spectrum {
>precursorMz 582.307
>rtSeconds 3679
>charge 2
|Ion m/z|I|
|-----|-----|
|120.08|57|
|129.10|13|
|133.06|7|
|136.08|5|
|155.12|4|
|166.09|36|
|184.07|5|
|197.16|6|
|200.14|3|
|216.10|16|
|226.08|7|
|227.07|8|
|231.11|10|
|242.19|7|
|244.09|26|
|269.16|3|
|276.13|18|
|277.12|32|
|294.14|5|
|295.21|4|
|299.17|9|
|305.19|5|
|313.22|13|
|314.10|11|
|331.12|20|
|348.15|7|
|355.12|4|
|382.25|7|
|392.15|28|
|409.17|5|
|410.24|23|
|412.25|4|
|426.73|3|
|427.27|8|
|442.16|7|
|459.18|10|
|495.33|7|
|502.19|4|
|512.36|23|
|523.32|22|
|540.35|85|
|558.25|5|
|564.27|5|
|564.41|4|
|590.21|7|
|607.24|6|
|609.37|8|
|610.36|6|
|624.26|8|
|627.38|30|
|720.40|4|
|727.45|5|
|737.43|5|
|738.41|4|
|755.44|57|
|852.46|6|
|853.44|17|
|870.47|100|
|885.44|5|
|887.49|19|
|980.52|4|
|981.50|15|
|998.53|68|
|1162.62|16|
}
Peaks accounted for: immonium F at 120.08, y1 at 166.09, internal SQ at 216.10, b2 at 242.19, internal QD at 244.09, y2-H2O at 276.13, y2-NH3 at 277.12, y2 at 294.14, b3-H2O at 295.21, internal LAN at 299.17, b6-H2O^2+ at 305.19, b3 at 313.22, internal SQD at 331.12, y3-NH3 at 392.15, y3 at 409.17, b4-NH3 at 410.24, internal LANI at 412.25, b8-H2O^2+ at 426.73, b4 at 427.27, internal SQDQ at 459.18, a5 at 512.36, b5-NH3 at 523.32, b5 at 540.35, y5-NH3 at 607.24, b6-H2O at 609.37, y5 at 624.26, b6 at 627.38, a7 at 727.45, b7-H2O at 737.43, b7-NH3 at 738.41, b7 at 755.44, b8-H2O at 852.46, b8-NH3 at 853.44, b8 at 870.47, b9-H2O at 980.52, b9-NH3 at 981.50, b9 at 998.53
Candidate: KLANISQDQF (prob. 0.99)
PTMs: none; Molecular formula: C51H82N14O17; Bond coverage: 8 of 9; Organism: Homo sapiens; Observed mass: 1162.599 Da; Stretches of unproven order: K1-L2

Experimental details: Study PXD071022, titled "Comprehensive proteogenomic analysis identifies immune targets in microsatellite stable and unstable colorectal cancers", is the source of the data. Species sampled: Homo sapiens. Was there a digestion step? No, the peptides were measured without protease treatment. The mass spectrometer was Orbitrap Ascend.